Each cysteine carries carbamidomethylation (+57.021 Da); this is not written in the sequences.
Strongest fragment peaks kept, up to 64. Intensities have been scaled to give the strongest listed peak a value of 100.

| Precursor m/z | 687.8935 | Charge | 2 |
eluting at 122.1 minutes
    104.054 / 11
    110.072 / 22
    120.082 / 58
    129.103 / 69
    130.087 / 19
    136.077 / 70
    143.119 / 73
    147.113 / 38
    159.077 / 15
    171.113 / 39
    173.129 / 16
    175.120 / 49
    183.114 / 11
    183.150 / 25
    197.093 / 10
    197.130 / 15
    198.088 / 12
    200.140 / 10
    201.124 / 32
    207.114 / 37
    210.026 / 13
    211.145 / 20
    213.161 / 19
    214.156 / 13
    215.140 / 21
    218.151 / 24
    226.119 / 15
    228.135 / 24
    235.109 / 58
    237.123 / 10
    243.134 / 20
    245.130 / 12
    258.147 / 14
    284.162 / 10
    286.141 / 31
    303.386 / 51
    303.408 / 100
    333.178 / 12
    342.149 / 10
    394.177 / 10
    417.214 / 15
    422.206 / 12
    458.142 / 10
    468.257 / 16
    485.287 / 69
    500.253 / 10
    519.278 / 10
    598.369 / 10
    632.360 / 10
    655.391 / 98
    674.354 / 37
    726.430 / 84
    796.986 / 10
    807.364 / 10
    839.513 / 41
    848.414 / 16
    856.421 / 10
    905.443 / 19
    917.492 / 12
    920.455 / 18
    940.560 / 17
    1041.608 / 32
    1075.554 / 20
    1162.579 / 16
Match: SFVTTLAGIPNVR (near certain)
Modifications: none; Elemental formula: C62H103N17O18; Calculated mass: 1373.7667 Da; Error: +4.2 ppm; Share of listed intensity explained: 34%; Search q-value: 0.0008; Taxon: Drosophila melanogaster; Specificity: one end was not made by the enzyme; Residues whose order the peaks leave open: S1-F2, P10-V12
Annotated peaks:
120.082,imm(F)
175.120,y1
207.114,a2
235.109,b2
417.214,b4-18
468.257,y4-17
485.287,y4
598.369,y5
655.391,y6
726.430,y7
839.513,y8
940.560,y9
1041.608,y10

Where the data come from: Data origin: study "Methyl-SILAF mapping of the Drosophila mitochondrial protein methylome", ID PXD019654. The sample was taken from Drosophila melanogaster. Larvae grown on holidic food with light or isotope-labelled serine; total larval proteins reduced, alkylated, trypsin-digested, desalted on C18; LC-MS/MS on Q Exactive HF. Protease for the digest: trypsin. Note that fragmentation was by HCD.